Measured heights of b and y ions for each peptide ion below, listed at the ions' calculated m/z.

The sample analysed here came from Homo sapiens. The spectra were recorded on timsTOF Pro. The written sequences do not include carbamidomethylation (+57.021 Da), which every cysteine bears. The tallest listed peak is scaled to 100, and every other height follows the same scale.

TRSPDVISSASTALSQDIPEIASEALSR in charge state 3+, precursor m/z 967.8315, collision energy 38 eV
446.272|19.9 y4
536.785|35.0 y10²⁺
557.268|32.0 b5
575.315|20.3 y5
593.327|100.0 y11²⁺
637.323|23.5 b13²⁺
662.347|24.8 y6
693.865|40.8 b14²⁺
733.384|21.2 y7
737.381|26.5 b15²⁺
758.386|42.5 y14²⁺
769.420|8.5 b7
801.410|31.1 b16²⁺
846.468|21.6 y8
858.924|25.5 b17²⁺
915.466|36.3 b18²⁺
1014.521|18.6 b10
1072.563|15.0 y10
1123.579|23.9 y22²⁺
1185.647|19.3 y11
1273.638|19.9 b13
1300.674|22.2 y12
1386.722|3.6 b14

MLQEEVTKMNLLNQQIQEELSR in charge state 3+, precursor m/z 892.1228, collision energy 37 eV
373.190|63.9 b3
502.233|77.4 b4
504.278|45.1 y4
565.794|91.0 y9²⁺
602.789|75.2 b10²⁺
622.815|72.2 y10²⁺
631.276|34.6 b5
633.320|42.1 y5
659.331|63.9 b11²⁺
679.357|65.4 y11²⁺
715.873|31.6 b12²⁺
730.344|56.4 b6
735.899|47.4 y12²⁺
761.379|91.7 y6
831.392|69.2 b7
836.923|81.2 b14²⁺
874.463|95.5 y7
900.953|45.9 b15²⁺
922.488|40.6 y15²⁺
957.495|42.8 b16²⁺
973.012|94.0 y16²⁺
1002.521|50.4 y8
1021.524|58.6 b17²⁺
1022.546|100.0 y17²⁺
1087.068|54.9 y18²⁺
1151.589|48.9 y19²⁺
1204.570|60.9 b10
1244.623|69.2 y10
1272.160|59.4 y21²⁺
1317.654|30.8 b11

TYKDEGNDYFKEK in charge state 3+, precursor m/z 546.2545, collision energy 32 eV
404.250|51.7 y3
508.240|74.2 b4
551.319|94.4 y4
686.823|100.0 y11²⁺
694.304|50.6 b6
714.382|78.7 y5
768.354|66.3 y12²⁺
829.409|73.0 y6
923.374|48.3 b8
1000.473|75.3 y8
1086.438|56.2 b9
1244.543|67.4 y10

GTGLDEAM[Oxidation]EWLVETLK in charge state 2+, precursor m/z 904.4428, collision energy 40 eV
260.197|47.5 y2
329.182|89.9 b4
361.245|82.8 y3
444.209|61.6 b5
490.287|48.5 y4
589.356|100.0 y5
644.289|68.7 b7
702.440|59.6 y6
791.324|70.7 b8
888.519|59.6 y7
1017.562|34.4 y8
1106.446|75.8 b10
1164.597|49.5 y9
1235.634|22.2 y10
1364.677|34.4 y11
1447.641|59.6 b13

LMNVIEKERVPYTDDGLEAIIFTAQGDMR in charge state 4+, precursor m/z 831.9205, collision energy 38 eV
306.159|57.9 y2
359.175|80.7 b3
421.186|45.5 y3
458.243|35.2 b4
478.208|64.8 y4
571.327|42.1 b5
606.266|45.5 y5
677.304|87.6 y6
700.370|33.8 b6
778.351|24.8 y7
844.937|54.5 b14²⁺
876.417|51.0 y16²⁺
902.451|60.7 b15²⁺
925.420|19.3 y8
926.941|27.6 y17²⁺
930.962|72.4 b16²⁺
987.504|65.5 b17²⁺
1038.504|44.1 y9
1052.025|91.7 b18²⁺
1087.544|77.9 b19²⁺
1144.086|100.0 b20²⁺
1151.588|47.6 y10
1200.628|75.9 b21²⁺
1222.625|37.9 y11

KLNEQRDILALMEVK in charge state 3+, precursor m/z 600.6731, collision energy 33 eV
246.181|28.3 y2
506.264|41.8 y4
555.817|63.6 b9²⁺
591.336|87.5 b10²⁺
619.348|33.2 y5
647.878|32.1 b11²⁺
690.385|35.3 y6
779.917|51.1 y13²⁺
836.459|100.0 y14²⁺
916.554|42.9 y8

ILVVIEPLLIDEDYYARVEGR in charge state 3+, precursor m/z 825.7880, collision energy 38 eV
227.175|54.0 b2
326.244|54.0 b3
425.312|42.8 b4
507.262|37.7 y8²⁺
538.396|69.3 b5
629.297|57.2 y10²⁺
667.439|48.8 b6
686.810|40.0 y11²⁺
743.352|48.4 y12²⁺
799.894|40.5 y13²⁺
904.963|100.0 y15²⁺
969.484|47.4 y16²⁺
1013.516|27.0 y8
1026.026|65.1 y17²⁺
1075.560|49.3 y18²⁺
1125.094|64.2 y19²⁺
1151.122|16.7 b20²⁺
1181.636|32.6 y20²⁺
1257.586|22.3 y10

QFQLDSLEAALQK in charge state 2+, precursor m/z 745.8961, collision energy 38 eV
388.255|35.7 y3
404.193|67.1 b3
459.293|40.7 y4
517.277|59.3 b4
530.330|48.6 y5
659.372|67.9 y6
772.456|16.4 y7
859.488|100.0 y8
974.515|37.9 y9
1087.599|64.3 y10
1215.658|44.3 y11

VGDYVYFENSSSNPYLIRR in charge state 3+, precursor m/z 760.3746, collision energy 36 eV
272.124|82.8 b3
435.187|100.0 b4
534.256|36.1 b5
596.825|41.1 y10²⁺
653.847|41.7 y11²⁺
718.368|40.6 y12²⁺
791.902|51.7 y13²⁺
844.388|29.4 b7
873.434|70.6 y14²⁺
922.968|45.0 y15²⁺
1004.500|73.9 y16²⁺
1018.579|35.0 y8
1062.013|6.1 y17²⁺
1090.524|52.8 y18²⁺

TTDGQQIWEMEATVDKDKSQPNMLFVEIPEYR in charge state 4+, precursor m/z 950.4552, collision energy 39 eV
375.151|76.0 b4
453.240|9.4 y7²⁺
564.278|51.0 y4
744.352|100.0 b7
806.404|52.1 y6
905.473|45.8 y7
930.432|83.3 b8
1052.541|74.0 y8
1165.625|53.1 y9
1296.666|34.4 y10